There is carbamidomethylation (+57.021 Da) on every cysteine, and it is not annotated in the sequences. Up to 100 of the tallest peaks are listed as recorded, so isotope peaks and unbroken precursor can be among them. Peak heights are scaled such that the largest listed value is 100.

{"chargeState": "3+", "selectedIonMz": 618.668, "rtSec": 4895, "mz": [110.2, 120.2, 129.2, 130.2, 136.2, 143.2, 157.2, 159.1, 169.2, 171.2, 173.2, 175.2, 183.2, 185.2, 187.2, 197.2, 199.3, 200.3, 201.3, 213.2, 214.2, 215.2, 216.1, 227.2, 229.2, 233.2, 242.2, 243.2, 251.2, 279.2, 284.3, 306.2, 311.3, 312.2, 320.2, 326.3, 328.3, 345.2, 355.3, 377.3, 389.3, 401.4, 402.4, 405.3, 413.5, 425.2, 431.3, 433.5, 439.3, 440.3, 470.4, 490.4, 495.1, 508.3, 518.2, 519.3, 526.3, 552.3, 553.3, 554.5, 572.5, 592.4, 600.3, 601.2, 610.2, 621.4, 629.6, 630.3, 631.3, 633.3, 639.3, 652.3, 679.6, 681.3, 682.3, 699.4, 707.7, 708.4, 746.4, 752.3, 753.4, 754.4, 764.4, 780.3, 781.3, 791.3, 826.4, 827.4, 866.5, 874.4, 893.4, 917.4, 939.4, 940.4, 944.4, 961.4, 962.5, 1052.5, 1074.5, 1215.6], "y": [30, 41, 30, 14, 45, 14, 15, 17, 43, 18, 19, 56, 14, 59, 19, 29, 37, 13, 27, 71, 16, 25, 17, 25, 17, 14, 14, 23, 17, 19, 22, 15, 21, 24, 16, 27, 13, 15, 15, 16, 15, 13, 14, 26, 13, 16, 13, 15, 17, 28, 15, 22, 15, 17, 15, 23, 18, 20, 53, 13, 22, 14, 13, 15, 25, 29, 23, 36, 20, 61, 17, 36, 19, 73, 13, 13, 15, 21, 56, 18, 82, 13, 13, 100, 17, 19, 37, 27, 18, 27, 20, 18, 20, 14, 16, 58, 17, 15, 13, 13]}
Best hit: PVNQSIYDALTVLQHR
Probability: 0.99
Calculated mass: 1852.9795 Da
Share of listed intensity explained: 24%
Measured neutral mass: 1852.982 Da
Cleavage: one end was not made by the enzyme
Stretches of unproven order: P1-V2, N3-Q4
Matched peaks: 110.2 Imm-H | 136.2 Imm-Y | 169.2 a2 | 175.2 y1 | 197.2 b2 | 312.2 y2 | 439.3 b4 | 440.3 y3 | 526.3 b5 | 553.3 y4 | 554.5 y4 iso1 | 639.3 b6 | 652.3 y5 | 708.4 y12 2+ or b13 2+ | 753.4 y6 | 754.4 y6 iso1 | 866.5 y7 | 917.4 b8 | 1052.5 y9 | 1215.6 y10

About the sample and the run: Digestion enzyme: trypsin. Instrument | Orbitrap Fusion Lumos. Fragment m/z values are accurate only to about 0.5.